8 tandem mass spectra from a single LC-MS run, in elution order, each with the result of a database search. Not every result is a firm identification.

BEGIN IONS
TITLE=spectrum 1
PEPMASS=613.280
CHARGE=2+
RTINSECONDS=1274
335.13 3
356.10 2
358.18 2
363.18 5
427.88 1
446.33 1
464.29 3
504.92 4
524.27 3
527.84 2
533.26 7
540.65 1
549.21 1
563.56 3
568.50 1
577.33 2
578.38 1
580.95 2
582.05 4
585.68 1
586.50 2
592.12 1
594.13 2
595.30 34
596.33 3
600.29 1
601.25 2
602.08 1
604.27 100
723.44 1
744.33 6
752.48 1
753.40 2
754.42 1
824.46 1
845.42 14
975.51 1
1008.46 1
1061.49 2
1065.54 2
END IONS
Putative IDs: unassigned

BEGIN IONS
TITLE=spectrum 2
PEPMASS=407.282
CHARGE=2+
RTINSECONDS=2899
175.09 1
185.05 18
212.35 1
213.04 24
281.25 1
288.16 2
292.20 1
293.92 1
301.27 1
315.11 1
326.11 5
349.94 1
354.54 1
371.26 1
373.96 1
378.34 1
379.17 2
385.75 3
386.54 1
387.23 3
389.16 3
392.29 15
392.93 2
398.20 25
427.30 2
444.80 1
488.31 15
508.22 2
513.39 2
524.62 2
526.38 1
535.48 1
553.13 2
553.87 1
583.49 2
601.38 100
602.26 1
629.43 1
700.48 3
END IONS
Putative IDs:
1) IVLTVLR (90%)
Modifications: none
Formula: C38H72N10O9
Explained intensity: 78%
Backbone bonds with an ion: 5 of 6
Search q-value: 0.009
What each peak is: 185.05 = a2, 213.04 = b2, 288.16 = y2, 326.11 = b3, 387.23 = y3, 398.20 = p-H2O++, 488.31 = y4, 601.38 = y5, 602.26 = y5 iso1, 700.48 = y6

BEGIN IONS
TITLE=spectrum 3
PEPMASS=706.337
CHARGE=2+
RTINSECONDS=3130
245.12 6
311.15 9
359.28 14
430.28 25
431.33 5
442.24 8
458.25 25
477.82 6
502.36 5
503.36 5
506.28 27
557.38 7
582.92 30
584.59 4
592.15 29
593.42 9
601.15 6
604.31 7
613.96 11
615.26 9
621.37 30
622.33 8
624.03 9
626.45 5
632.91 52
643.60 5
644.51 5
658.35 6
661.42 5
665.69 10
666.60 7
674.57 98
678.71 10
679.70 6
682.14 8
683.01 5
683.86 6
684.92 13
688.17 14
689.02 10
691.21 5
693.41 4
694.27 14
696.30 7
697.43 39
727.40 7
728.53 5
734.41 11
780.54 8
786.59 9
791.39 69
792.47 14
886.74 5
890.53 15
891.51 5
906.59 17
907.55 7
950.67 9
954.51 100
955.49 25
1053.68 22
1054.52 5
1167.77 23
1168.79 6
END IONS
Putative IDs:
1) FPNVYGIDM[+15.9949]PSR (99%)
Modifications: oxidation on M9
Formula: C63H94N16O19S
Explained intensity: 52%
Backbone bonds with an ion: 6 of 11
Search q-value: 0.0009
What each peak is: 359.28 = y3 or b3, 430.28 = a4, 458.25 = b4, 477.82 = y8++, 506.28 = y4, 584.59 = y10++, 593.42 = a5, 621.37 = y5 or b5, 624.03 = y11-H2O++, 632.91 = y11++, 661.42 = b6-NH3, 697.43 = p-H2O++, 734.41 = y6, 791.39 = y7, 792.47 = y7 iso1, 906.59 = b8, 907.55 = b8 iso1, 954.51 = y8, 955.49 = y8 iso1, 1053.68 = y9 or b9

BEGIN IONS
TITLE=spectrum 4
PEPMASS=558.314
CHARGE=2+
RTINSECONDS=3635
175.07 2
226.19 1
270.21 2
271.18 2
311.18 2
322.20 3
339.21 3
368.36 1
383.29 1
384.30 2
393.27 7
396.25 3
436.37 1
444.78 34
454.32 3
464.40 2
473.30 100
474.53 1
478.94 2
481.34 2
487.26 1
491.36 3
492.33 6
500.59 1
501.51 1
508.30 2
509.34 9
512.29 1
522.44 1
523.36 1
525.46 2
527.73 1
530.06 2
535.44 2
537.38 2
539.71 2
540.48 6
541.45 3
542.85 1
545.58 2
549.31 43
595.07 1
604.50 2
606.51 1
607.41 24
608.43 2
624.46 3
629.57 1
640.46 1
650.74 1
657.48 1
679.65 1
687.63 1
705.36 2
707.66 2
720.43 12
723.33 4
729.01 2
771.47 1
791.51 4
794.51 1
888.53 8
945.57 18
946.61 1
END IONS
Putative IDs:
1) GIGPALDVAFR (99%)
Modifications: none
Formula: C51H82N14O14
Explained intensity: 80%
Backbone bonds with an ion: 9 of 10
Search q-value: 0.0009
What each peak is: 175.07 = y1, 322.20 = y2, 393.27 = y3, 396.25 = b5, 444.78 = y8++, 464.40 = y9-H2O++, 473.30 = y9++, 491.36 = b6-H2O, 492.33 = y4, 509.34 = b6, 549.31 = p-H2O++, 607.41 = y5, 608.43 = y5 iso1, 624.46 = b7, 720.43 = y6, 723.33 = b8, 791.51 = y7, 888.53 = y8, 945.57 = y9, 946.61 = y9 iso1

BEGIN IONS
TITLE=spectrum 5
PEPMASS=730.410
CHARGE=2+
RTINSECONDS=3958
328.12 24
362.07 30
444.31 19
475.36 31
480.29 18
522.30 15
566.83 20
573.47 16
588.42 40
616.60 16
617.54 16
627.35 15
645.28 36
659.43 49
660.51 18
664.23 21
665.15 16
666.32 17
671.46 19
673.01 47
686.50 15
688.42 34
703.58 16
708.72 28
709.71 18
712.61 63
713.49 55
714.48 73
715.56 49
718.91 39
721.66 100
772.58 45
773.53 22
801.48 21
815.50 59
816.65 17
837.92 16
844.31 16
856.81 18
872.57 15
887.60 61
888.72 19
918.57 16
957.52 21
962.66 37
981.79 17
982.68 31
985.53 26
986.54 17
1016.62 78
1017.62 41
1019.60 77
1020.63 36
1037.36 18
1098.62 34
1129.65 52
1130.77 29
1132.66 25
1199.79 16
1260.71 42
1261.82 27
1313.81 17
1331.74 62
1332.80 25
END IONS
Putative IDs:
1) KAMLEDLAILTGGK (50%)
2) KAMLEDIAILTGGK (50%)
The sequence fits with Ile and with Leu.
What each peak is (best match): 444.31 = b4, 475.36 = y5, 573.47 = b5, 588.42 = y6, 659.43 = y7, 660.51 = y7 iso1, 666.32 = y13++, 671.46 = b6-NH3, 688.42 = b6, 721.66 = p-H2O++, 772.58 = y8, 773.53 = y8 iso1, 801.48 = b7, 872.57 = b8, 887.60 = y9, 888.72 = y9 iso1, 985.53 = b9, 986.54 = b9 iso1, 1016.62 = y10, 1017.62 = y10 iso1, 1098.62 = b10, 1129.65 = y11, 1130.77 = y11 iso1, 1199.79 = b11, 1260.71 = y12, 1261.82 = y12 iso1, 1313.81 = b13, 1331.74 = y13, 1332.80 = y13 iso1

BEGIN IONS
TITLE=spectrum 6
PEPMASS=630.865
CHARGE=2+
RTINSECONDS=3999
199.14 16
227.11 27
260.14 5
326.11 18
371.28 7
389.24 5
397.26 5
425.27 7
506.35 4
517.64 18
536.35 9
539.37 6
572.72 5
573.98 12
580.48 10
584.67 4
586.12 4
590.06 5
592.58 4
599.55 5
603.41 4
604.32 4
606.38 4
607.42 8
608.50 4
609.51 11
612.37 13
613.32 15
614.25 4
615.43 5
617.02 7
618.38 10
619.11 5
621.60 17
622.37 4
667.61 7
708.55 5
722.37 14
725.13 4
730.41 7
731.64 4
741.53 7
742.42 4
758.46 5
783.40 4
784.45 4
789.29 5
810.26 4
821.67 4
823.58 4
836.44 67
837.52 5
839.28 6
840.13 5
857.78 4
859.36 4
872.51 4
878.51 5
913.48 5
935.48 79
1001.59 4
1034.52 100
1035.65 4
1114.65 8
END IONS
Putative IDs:
1) LLVVNDAFELK (98%)
Modifications: none
Formula: C59H97N13O17
Explained intensity: 63%
Backbone bonds with an ion: 9 of 10
What each peak is: 199.14 = a2, 227.11 = b2, 260.14 = y2, 326.11 = b3, 371.28 = y3-H2O, 389.24 = y3, 397.26 = a4, 425.27 = b4, 517.64 = y9++, 536.35 = y4, 539.37 = b5, 607.42 = y5, 608.50 = y5 iso1, 722.37 = y6, 836.44 = y7, 837.52 = y7 iso1, 872.51 = b8, 935.48 = y8, 1001.59 = b9, 1034.52 = y9, 1035.65 = y9 iso1, 1114.65 = b10

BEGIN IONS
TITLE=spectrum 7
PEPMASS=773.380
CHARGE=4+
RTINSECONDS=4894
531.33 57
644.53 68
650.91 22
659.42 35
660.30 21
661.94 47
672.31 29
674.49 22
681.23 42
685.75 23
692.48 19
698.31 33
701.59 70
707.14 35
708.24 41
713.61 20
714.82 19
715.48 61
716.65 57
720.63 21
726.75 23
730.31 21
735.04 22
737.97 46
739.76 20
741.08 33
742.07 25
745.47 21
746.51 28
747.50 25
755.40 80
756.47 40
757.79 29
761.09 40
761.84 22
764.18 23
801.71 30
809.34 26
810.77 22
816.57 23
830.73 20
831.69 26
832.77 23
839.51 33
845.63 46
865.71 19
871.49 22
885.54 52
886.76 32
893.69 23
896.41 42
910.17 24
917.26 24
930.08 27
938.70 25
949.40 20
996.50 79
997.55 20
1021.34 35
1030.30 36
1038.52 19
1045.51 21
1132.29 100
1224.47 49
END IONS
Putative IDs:
1) VHGLSDVMQGEM[+15.9949]LEFPGNTFGLALNLER (60%)
2) VHGLSDVM[+15.9949]QGEMLEFPGNTFGLALNLER (30%)
Positional isomers that this scan does not fully resolve.
What each peak is (best match): 531.33 = y4, 644.53 = y5, 650.91 = b12++, 701.59 = y13++, 715.48 = y6, 839.51 = y15++ or b8, 845.63 = b15++, 885.54 = y8, 896.41 = y16++, 1030.30 = b19++, 1132.29 = b21++, 1224.47 = b23++

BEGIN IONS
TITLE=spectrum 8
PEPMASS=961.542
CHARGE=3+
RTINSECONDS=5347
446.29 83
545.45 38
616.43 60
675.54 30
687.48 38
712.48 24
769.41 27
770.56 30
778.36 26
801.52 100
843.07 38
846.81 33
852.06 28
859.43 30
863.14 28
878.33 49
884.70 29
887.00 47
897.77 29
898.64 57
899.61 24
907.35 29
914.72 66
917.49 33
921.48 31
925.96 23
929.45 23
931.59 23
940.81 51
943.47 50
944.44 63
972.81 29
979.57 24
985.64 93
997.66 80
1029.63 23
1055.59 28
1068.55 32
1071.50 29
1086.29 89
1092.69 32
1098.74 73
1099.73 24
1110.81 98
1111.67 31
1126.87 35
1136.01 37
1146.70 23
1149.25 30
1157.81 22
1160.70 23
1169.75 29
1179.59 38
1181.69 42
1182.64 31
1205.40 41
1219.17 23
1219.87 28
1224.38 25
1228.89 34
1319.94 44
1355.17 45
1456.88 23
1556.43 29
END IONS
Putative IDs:
1) ISDIIAVIDGIAFQTNILALNAAVEAAR (85%)
Modifications: none
Formula: C129H216N34O40
Explained intensity: 56%
Backbone bonds with an ion: 17 of 27
What each peak is: 446.29 = y4, 545.45 = y5, 616.43 = y6, 687.48 = y7, 712.48 = b7, 770.56 = b15-H2O++, 778.36 = y15++, 801.52 = y8, 887.00 = y17++, 914.72 = y9, 940.81 = b18-H2O++ or b9, 943.47 = y18++, 979.57 = b10-H2O, 985.64 = y10, 997.66 = b10, 1029.63 = y20++, 1086.29 = y21++, 1092.69 = b11-H2O, 1098.74 = y11, 1099.73 = y11 iso1, 1110.81 = b11, 1111.67 = b11 iso1, 1136.01 = y22++, 1160.70 = b23-H2O++, 1169.75 = b23++, 1181.69 = b12, 1182.64 = b12 iso1, 1355.17 = b27++, 1456.88 = b14

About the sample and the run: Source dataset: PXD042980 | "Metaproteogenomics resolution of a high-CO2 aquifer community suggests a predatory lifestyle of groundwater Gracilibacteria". Recorded for this sample: organism: groundwater microbial community; material: filtered groundwater biomass; setting: high-CO2 cold-water geyser groundwater; extract: SDS protein extract, in-gel tryptic digest. Proteolysis: trypsin. MS2 spectra: CID, acquired on LTQ Orbitrap Elite. MS2 resolution: low (0.5 m/z tolerance).